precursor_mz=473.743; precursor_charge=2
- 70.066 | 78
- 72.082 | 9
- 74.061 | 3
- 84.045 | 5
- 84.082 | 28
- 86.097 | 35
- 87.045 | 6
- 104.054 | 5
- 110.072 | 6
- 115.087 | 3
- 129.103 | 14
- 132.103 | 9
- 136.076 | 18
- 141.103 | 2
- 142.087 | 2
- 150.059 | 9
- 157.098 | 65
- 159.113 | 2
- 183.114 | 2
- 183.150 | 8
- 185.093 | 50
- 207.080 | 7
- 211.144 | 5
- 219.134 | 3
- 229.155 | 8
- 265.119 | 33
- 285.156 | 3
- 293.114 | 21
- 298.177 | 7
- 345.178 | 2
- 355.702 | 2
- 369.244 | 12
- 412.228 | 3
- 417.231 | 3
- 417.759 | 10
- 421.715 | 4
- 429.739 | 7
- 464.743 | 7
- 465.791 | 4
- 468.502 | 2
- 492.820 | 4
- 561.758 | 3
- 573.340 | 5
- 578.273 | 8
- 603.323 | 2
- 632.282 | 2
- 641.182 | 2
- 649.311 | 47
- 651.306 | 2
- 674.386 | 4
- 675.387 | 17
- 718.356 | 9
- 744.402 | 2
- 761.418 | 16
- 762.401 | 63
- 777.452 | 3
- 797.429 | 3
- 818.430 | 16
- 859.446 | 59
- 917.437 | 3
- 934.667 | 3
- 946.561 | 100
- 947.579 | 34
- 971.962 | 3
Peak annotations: y1 +M = 150.06; y2 +G = 207.08; y5 +RSQ = 578.27; y6 +A = 649.31; y7 +L = 762.40; y8 +P = 859.45; b2 +SP = 185.09; b3 +L = 298.18; b8 = 797.43; y6-NH3 = 632.28; y8-NH3^2 = 421.72; a2 = 157.10; precursor-H2O^2 = 464.74; internal-PL-CO = 183.15; internal-PL = 211.14; P immonium = 70.07; Q-NH3 immonium = 84.05; L/I immonium = 86.10; M immonium = 104.05
Shortlist:
1. SPLARSQGM (99%)
Modifications: none
Calculated monoisotopic mass: 945.4702 Da
Bond coverage: 6 of 8
Measured neutral mass: 945.471 Da

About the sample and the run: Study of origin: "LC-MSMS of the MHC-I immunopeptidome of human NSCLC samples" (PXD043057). The sample under study is from Homo sapiens. Sample details: material: lung tumor tissue; clinical group: non-small cell lung carcinoma; extract: MHC class I immunoprecipitation (W6/32), eluted peptides. Digestion enzyme: none used. Recorded on orbitrap.